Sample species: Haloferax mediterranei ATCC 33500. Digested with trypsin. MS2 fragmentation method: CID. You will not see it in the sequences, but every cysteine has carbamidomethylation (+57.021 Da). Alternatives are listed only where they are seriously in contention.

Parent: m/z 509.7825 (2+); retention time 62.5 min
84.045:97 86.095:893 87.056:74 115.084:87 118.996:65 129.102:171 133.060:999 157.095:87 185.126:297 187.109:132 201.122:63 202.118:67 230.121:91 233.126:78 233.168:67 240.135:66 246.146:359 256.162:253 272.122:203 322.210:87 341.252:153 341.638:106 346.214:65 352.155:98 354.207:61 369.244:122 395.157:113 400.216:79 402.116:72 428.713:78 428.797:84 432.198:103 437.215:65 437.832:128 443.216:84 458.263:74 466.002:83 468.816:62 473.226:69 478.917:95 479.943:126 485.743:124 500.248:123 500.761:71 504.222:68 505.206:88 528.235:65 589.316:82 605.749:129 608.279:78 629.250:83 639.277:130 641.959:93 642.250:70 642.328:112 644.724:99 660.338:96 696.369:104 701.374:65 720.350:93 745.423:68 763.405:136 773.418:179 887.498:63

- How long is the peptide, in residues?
  The peptide has 10 residues.

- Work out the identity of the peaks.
  133.060 = y1; 246.146 = y2; 763.405 = y7; 185.126 = b2; 256.162 = b3; 369.244 = b4; 773.418 = b8; 341.252 = a4; 745.423 = a8; 86.095 = imm(L/I); 87.056 = imm(N)

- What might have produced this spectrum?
  IAAISGPYLN
ID confidence: 95%

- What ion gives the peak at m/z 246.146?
  m/z 246.146: y2, the last 2 residues (LN), charge 1+.

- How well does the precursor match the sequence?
  The calculated m/z comes out at 509.7820, for an error of +0.9 ppm.

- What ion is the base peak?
  m/z 133.060 is assigned as y1, that is, the last residue (N), charge 1+.